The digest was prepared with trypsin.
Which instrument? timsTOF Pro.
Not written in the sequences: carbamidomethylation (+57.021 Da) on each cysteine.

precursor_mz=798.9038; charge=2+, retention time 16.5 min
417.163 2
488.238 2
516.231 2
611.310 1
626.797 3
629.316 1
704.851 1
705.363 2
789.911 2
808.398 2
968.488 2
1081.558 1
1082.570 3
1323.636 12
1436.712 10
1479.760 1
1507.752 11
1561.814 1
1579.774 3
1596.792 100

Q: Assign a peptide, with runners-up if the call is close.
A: TADEVINDKEHALAA
Match probability: 99%

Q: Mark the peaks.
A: 611.310 = y6, 968.488 = y9, 1081.558 = y10, 417.163 = b4, 516.231 = b5, 629.316 = b6, 626.797 = b11++, 1323.636 = b12, 1436.712 = b13, 1507.752 = b14, 488.238 = a5, 1596.792 = precursor

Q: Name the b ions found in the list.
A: b4, b5, b6, b11, b12, b13 and b14.

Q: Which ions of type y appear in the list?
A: y6, y9 and y10.

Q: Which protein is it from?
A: mitochondrial processing peptidase (L915_07832, W2GXQ1), residues 430 to 444; the same sequence is also encoded elsewhere (other genes: 1).

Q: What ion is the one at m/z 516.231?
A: The peak at m/z 516.231 is assigned to b5, which represents the first 5 residues (TADEV), charge 1+.